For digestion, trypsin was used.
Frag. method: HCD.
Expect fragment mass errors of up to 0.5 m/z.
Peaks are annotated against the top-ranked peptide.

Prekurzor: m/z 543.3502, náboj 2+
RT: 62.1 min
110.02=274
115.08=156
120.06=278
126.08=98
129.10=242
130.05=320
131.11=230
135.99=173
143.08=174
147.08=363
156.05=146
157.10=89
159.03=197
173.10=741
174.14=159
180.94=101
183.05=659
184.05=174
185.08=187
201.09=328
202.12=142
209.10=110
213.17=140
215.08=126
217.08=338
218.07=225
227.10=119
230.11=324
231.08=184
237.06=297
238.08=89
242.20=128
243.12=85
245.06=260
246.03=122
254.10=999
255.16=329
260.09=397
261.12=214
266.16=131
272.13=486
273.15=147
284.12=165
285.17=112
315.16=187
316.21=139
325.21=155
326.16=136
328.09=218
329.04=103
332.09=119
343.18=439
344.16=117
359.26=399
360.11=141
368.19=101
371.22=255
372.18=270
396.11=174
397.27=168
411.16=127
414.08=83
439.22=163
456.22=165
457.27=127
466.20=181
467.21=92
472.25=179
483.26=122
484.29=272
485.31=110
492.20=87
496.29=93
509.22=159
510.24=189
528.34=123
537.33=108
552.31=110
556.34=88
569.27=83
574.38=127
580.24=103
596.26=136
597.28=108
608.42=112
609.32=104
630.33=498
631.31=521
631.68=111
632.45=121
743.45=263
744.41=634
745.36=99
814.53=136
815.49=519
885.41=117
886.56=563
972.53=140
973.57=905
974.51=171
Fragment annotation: y1 +K (147.08), y2 +L (260.09), y3 +V (359.26), y4 +L (472.25), y6 +GT (630.33), y7 +L (743.45), y8 +A (814.53), y10 +SA (972.53), b2 +IS (201.09), b3 +A (272.13), b4 +A (343.18), b5 +L (456.22), y1-H2O (129.10), y2-H2O (242.20), y5-NH3 (556.34), b2-H2O (183.05), b3-H2O (254.10), b4-H2O (325.21), b7-H2O (596.26), a2 (173.10), a4 (315.16), y3 13C (360.11)
Sequences that fit: {"ISAALGTLVLK": 0.99}
Modifications: none; Calculated mass: 1084.6856 Da; Precursor error: +0.2 ppm; Bond coverage: 9 of 10; Observed mass: 1084.686 Da; Order taken from the database: G6-T7